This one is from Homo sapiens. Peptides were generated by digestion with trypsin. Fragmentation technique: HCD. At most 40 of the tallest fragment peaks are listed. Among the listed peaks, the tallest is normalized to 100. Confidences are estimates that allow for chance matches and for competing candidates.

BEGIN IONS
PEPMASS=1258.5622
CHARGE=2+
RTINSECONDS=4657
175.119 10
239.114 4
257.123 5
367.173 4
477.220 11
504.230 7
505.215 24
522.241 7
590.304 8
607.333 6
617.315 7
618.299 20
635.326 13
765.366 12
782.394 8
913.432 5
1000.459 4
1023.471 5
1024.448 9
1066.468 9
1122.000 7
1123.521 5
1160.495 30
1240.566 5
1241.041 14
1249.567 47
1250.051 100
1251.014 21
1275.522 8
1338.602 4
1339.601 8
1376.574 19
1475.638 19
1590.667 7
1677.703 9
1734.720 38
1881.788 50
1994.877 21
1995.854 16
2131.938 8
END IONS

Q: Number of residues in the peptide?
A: It contains 21 residues.

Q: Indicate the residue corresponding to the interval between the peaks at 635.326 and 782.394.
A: Observed difference: 147.068. Matching residue: phenylalanine (F). Residue mass: 147.068.

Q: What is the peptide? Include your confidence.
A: QQQHLFGSN[Deamidated]VTDC[Carbamidomethyl]SGNFC[Carbamidomethyl]LFR (highly likely)

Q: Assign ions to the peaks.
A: 175.12 = y1; 913.43 = y7; 1000.46 = y8; 1160.50 = y9; 1275.52 = y10; 1376.57 = y11; 1475.64 = y12; 1590.67 = y13; 1677.70 = y14; 1734.72 = y15; 1881.79 = y16; 1994.88 = y17; 2131.94 = y18; 1066.47 = y18^2; 257.12 = b2; 522.24 = b4; 635.33 = b5; 782.39 = b6; 239.11 = b2-H2O; 367.17 = b3-H2O; 504.23 = b4-H2O; 505.22 = b4-NH3; 617.32 = b5-H2O; 618.30 = b5-NH3; 765.37 = b6-NH3; 1023.47 = b9-H2O; 1024.45 = b9-NH3; 1123.52 = b10-NH3; 1338.60 = b12-H2O; 1339.60 = b12-NH3; 607.33 = a5; 1250.05 = parent-NH3^2

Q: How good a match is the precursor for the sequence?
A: The error is +3.6 ppm relative to the theoretical m/z of 1258.5577.

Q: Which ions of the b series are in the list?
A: b2, b4, b5 and b6.